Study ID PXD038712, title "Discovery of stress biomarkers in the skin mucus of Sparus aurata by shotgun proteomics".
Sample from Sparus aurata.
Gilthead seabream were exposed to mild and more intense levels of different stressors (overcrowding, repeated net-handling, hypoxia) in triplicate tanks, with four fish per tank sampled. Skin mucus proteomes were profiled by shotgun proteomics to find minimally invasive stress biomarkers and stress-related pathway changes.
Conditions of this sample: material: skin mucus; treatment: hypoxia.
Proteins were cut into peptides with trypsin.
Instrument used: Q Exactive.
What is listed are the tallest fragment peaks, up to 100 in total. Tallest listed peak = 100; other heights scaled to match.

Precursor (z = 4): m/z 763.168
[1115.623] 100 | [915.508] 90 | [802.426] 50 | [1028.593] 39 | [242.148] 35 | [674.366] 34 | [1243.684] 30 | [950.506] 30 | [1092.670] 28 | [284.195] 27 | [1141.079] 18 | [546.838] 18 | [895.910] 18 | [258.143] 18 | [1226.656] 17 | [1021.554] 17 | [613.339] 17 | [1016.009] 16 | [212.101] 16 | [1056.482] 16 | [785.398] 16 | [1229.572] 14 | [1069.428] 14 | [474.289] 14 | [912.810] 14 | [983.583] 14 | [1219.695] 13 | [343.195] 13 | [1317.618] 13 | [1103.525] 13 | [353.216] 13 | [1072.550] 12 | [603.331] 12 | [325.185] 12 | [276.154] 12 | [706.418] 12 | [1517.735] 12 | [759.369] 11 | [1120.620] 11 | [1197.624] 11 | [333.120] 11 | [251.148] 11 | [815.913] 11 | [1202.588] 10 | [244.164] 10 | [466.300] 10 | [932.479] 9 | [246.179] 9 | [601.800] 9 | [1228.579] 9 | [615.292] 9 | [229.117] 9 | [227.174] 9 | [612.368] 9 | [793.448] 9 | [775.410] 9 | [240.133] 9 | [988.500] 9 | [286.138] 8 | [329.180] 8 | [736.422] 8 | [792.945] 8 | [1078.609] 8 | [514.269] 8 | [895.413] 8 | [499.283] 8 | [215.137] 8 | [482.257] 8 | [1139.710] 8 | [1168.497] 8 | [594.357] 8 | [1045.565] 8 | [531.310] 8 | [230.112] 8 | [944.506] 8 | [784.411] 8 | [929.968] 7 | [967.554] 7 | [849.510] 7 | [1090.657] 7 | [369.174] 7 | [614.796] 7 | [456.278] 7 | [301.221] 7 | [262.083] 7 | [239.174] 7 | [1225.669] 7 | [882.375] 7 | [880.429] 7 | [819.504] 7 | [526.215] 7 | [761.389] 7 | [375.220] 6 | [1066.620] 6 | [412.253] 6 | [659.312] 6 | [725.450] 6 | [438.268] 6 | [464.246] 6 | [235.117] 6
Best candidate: TVLGTAILHLTAVEISLDVDADRDGVVEK (prob. 0.99)
Modifications: none
Chemical formula: C133H225N35O46
Backbone bonds with an ion: 18 of 28
From protein: protein-arginine deiminase (PADI1, A0A671YIK1)
Organism: Sparus aurata
Measured neutral mass: 3048.643 Da
Residues whose order the peaks leave open: T1-V2, G4-I7, T11-A12, S16-L17, A21-D24, E28-K29
Ion assignments: 276.15: y2; 375.22: y3; 474.29: y4; 531.31: y5; 988.50: y9; 1103.53: y10; 1202.59: y11; 601.80: y11^2; 1317.62: y12; 659.31: y12^2; 1517.74: y14; 759.37: y14^2; 815.91: y15^2; 880.43: y16^2; 929.97: y17^2; 1016.01: y19^2; 1072.55: y20^2; 1141.08: y21^2; 1197.62: y22^2; 912.81: y26^3; 950.51: y27^3; 258.14: y2-H2O; 456.28: y4-H2O; 353.22: b4-H2O; 915.51: b18-H2O^2; 212.10: internal-GTA-H2O; 230.11: internal-GTA; 286.14: internal-VDA; 343.20: internal-LGTA
Likely also present: GLLQSLLQAEDIVK [z=2] - 246.18: y2; 284.20: b3; 412.25: b4; 499.28: b5; 603.33: y5; 612.37: b6; 674.37: y6; 725.45: b7; 802.43: y7; 1028.59: y9; 1115.62: y10; 1243.68: y11